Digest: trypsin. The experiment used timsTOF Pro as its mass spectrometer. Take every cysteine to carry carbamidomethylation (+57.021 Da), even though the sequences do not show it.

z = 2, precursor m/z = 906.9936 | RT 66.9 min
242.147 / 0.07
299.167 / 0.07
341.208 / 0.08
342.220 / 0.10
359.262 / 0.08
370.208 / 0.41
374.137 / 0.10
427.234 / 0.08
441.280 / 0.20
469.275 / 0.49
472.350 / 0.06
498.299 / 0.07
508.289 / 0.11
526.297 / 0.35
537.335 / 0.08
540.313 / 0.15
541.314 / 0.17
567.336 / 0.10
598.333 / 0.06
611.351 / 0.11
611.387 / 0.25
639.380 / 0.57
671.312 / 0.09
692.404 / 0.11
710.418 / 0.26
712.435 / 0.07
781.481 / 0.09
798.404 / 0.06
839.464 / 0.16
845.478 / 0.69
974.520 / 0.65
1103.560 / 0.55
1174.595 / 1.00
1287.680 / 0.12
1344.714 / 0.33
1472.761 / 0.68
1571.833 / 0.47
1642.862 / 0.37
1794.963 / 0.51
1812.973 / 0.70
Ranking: {"AVAVGAGIAEEPM[Oxidation]EIIVK": "50%", "AVAVGAGLAEEPM[Oxidation]EIIVK": "50%"}
Marked peaks (best match): 242.147 b3 | 359.262 y3 | 374.137 internal EPM[Oxidation] | 441.280 a6 | 469.275 b6 | 472.350 y4 | 498.299 a7 | 508.289 b7-18 | 526.297 b7 | 611.387 a8 | 639.380 b8 | 692.404 b9-18 | 710.418 b9 | 781.481 y7-64 | 839.464 b10 | 845.478 y7 | 974.520 y8 | 1103.560 y9 | 1174.595 y10 | 1287.680 y11 | 1344.714 y12 | 1472.761 y14 | 1571.833 y15 | 1642.862 y16 | 1812.973 parent